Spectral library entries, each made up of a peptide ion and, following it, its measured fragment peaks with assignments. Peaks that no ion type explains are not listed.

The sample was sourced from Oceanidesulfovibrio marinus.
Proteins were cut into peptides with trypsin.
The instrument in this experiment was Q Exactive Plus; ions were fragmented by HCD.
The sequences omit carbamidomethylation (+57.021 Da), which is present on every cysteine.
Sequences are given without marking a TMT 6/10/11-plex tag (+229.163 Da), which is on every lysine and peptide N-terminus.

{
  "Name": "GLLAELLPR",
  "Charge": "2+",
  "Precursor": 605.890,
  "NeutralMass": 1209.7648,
  "m_z": [102.055, 112.087, 158.092, 175.119, 230.170, 255.145, 272.171, 287.191, 372.280, 400.275, 498.340, 513.359, 584.393, 685.447, 698.417, 713.438, 811.504, 826.523, 939.606],
  "RelativeIntensity": [14, 9, 12, 50, 100, 61, 24, 10, 9, 16, 45, 14, 11, 8, 11, 58, 10, 40, 29],
  "ann": ["imm E", "imm R-NH3", "y1-NH3", "y1", "intact tag", "y2-NH3", "y2", "b1", "a2", "b2", "y4", "b3", "b4", "a5", "y6", "b5", "y7", "b6", "b7"]
}
Reliability: confident, 99%